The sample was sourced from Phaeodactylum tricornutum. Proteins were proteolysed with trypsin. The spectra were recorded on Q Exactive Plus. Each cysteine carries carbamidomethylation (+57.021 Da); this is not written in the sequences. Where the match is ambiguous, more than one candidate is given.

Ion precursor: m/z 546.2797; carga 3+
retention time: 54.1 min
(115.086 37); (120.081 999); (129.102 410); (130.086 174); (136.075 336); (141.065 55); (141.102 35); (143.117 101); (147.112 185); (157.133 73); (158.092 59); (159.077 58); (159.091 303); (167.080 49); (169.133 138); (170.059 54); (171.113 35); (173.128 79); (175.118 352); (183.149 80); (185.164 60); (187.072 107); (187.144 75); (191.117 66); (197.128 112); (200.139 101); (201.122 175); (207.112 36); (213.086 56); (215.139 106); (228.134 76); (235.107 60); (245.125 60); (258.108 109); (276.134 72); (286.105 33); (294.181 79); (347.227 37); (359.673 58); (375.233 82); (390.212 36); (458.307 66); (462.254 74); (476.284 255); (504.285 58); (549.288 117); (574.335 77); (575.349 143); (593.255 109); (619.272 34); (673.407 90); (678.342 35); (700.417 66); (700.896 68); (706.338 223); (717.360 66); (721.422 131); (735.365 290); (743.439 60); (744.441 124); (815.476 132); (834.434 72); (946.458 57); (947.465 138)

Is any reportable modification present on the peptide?
No modification to report.

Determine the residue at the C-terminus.
Residue: lysine (K).

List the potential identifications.
SDKFDLPVWSDTVK [very high, 99%]

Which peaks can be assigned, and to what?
{"immonium F": 120.081, "y1-H2O": 129.102, "y1-NH3": 130.086, "y1": 147.112, "immonium W": 159.091, "y3": 347.227, "y6-NH3 2+": 359.673, "y4": 462.254, "y5": 549.288, "b5": 593.255, "a6": 678.342, "b6": 706.338, "y6-H2O": 717.360, "y6": 735.365, "y7": 834.434}